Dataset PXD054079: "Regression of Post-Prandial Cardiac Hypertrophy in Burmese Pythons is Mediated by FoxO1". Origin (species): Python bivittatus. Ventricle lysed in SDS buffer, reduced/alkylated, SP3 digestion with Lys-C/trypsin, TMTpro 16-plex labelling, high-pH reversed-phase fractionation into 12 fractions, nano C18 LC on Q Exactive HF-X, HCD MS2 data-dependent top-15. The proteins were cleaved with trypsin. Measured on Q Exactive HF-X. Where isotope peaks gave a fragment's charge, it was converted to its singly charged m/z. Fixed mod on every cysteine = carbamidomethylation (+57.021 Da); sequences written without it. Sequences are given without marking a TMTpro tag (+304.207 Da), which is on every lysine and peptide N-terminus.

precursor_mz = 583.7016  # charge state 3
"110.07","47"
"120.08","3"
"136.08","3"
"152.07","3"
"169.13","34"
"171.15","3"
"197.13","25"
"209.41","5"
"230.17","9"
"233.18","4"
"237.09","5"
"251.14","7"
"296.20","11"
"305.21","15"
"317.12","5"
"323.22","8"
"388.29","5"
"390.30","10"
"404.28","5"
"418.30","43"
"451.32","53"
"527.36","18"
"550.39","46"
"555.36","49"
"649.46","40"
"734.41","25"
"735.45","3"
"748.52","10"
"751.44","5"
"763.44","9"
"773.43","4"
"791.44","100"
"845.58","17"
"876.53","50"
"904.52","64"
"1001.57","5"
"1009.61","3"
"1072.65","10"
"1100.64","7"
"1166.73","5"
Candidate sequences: unidentified
Neutral mass: 1748.083 Da